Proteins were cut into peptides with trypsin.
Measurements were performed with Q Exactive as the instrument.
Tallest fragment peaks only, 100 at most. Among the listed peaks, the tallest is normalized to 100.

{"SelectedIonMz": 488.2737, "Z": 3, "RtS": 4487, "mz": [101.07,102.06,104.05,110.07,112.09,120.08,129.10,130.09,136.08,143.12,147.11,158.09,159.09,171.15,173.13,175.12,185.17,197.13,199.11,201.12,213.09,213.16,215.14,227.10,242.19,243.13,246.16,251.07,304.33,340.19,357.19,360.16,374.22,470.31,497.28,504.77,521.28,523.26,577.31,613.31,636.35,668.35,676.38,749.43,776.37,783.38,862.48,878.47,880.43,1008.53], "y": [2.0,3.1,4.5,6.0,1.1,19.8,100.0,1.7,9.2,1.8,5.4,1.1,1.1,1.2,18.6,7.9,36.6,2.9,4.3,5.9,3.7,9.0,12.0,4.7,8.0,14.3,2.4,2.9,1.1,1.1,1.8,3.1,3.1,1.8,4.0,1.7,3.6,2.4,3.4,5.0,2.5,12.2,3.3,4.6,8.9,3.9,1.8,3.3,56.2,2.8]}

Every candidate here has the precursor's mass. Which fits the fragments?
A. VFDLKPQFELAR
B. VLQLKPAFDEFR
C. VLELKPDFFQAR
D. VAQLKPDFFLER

Option C: VLELKPDFFQAR.

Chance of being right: 99%
Fragment annotation:
y7	880.43
a2	185.17
imm(F)	120.08
y5	668.35
b2	213.16
y1	175.12
y6	783.38
y4	521.28
int. PDF	360.16
imm(E)	102.06
y3	374.22
y8	1008.53
y2	246.16
imm(Q)	101.07
y3-NH3	357.19
y8++	504.77
y1-NH3	158.09
imm(R-NH3)	112.09